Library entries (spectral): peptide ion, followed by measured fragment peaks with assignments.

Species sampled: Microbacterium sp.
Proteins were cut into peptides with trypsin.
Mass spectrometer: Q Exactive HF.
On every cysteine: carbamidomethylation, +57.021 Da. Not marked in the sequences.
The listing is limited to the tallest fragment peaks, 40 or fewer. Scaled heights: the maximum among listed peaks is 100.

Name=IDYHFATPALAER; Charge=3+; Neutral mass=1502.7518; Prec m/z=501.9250
m/z | intensité | attribution
104.053 | 33 | 
110.072 | 45 | Imm-H
120.081 | 34 | Imm-F
136.076 | 16 | Imm-Y
141.102 | 26 | int PA-CO
157.134 | 37 | int AL-CO
169.097 | 28 | int PA
175.090 | 13 | 
175.119 | 53 | y1+
185.129 | 36 | int AL
187.071 | 19 | 
195.150 | 16 | 
203.085 | 26 | 
223.144 | 17 | 
229.120 | 6 | b2+
258.108 | 20 | 
273.091 | 20 | 
285.136 | 6 | int HF
300.156 | 83 | 
301.129 | 11 | int YH
304.162 | 12 | y2+
313.151 | 5 | 
318.112 | 100 | 
338.168 | 20 | 
343.198 | 13 | 
371.192 | 33 | 
375.199 | 43 | y3+
389.149 | 43 | 
409.207 | 10 | 
416.157 | 22 | int DYH
488.283 | 69 | y4+
529.241 | 11 | b4+
559.321 | 58 | y5+
656.371 | 50 | y6+
676.314 | 13 | b5+
717.302 | 6 | 
747.347 | 15 | b6+
830.387 | 15 | b7-H2O+
848.397 | 12 | b7+
975.516 | 12 | 
Confidence in the match: 0.99

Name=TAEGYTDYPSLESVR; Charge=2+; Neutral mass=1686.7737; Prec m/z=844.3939
m/z | intensité | attribution
136.076 | 28 | Imm-Y
145.097 | 41 | a2+
155.082 | 2 | b2-H2O+
173.092 | 60 | b2+
175.119 | 14 | y1+
185.092 | 3 | int PS
187.072 | 4 | int EG
201.087 | 4 | int AE
221.091 | 4 | int GY
265.119 | 3 | int YT
291.134 | 5 | 
302.137 | 4 | b3+
304.129 | 5 | int GYT-H2O
322.139 | 4 | int GYT
332.122 | 3 | 
341.143 | 3 | b4-H2O+
359.157 | 8 | b4+
361.218 | 13 | y3+
380.144 | 3 | int YTD
415.165 | 5 | 
420.177 | 10 | 
451.181 | 3 | int EGYT
490.263 | 5 | y4+
494.226 | 10 | 
504.205 | 3 | b5-H2O+
530.188 | 4 | 
566.214 | 3 | 
690.379 | 3 | y6+
787.430 | 100 | y7+
950.492 | 56 | y8+
1065.522 | 41 | y9+
1101.668 | 3 | 
1166.568 | 69 | y10+
1329.636 | 17 | y11+
1368.626 | 3 | y12-H2O+
1386.658 | 31 | y12+
1497.691 | 4 | y13-H2O+
1515.683 | 5 | y13+
Confidence in the match: 0.99